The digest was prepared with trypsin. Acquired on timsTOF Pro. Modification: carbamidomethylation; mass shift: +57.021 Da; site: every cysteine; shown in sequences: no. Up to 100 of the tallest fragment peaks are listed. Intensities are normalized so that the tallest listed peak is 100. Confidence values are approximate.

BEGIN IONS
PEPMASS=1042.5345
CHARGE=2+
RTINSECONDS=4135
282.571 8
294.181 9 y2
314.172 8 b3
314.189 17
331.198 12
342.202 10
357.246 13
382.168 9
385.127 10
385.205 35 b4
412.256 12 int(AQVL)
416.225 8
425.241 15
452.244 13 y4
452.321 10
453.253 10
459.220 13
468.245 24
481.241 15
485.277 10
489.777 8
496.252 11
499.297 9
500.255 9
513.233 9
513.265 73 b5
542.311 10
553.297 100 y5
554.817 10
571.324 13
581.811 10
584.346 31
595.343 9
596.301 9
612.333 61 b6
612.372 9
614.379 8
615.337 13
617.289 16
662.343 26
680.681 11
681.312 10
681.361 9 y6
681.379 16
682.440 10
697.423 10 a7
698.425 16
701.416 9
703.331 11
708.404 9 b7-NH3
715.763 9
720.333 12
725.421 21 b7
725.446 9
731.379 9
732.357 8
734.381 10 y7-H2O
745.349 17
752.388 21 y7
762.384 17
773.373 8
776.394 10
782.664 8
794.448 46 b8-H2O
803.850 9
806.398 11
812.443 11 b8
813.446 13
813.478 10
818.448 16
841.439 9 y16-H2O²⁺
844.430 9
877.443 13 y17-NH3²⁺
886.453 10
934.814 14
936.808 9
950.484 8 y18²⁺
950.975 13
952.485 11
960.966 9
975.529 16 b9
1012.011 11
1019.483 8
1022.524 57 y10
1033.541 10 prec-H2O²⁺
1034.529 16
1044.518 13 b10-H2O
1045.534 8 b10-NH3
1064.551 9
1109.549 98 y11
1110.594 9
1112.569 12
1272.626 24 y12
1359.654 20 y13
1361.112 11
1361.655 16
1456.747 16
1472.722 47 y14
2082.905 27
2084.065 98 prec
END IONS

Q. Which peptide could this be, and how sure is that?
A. AIEAQVLSYSGNVAQTGTFK (confidence 99%)